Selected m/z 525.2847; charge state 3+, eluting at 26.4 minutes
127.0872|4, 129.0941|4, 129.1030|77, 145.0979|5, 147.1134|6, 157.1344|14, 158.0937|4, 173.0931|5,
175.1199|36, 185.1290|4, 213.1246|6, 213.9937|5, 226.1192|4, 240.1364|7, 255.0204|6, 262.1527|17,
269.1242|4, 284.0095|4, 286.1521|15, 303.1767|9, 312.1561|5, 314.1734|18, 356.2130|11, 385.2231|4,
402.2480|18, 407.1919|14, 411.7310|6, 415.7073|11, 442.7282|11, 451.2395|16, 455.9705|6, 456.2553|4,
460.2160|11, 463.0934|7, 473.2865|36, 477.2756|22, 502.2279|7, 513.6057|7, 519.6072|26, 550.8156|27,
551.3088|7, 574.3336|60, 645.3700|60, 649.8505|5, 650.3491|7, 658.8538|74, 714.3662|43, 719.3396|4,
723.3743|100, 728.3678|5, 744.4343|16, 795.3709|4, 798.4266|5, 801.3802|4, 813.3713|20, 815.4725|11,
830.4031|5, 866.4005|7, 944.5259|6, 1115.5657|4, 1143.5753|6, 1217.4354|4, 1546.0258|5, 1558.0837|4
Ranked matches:
#1 KETDREAVATAVQR (99%)
Elemental formula: C64H112N22O24
Theoretical neutral mass: 1572.8220 Da
Precursor mass error: +6.5 ppm
Protein's organism: Homo sapiens
Observed mass: 1572.832 Da
Explained peaks:
  723.3743 y13^2
  658.8538 y12^2
  645.3700 y6
  574.3336 y5
  714.3662 y13-H2O^2
  473.2865 y4
  175.1199 y1
  550.8156 y10^2
  519.6072 precursor-NH3^3
  813.3713 b7-NH3
  402.2480 y3
  744.4343 y7
  286.1521 y2-NH3
  407.1919 b7-NH3^2
  415.7073 b7^2
  815.4725 y8
  303.1767 y2
  502.2279 internal ETDR
  650.3491 y12-H2O^2 13C
  240.1364 b2-H2O
  944.5259 y9
  830.4031 b7
  173.0931 internal AT
  649.8505 y12-H2O^2
  145.0979 internal AT-CO
  385.2231 y3-NH3
  158.0937 y1-NH3
  456.2553 y4-NH3

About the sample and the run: Source species: Homo sapiens. Digestion: trypsin. Frag. method: HCD.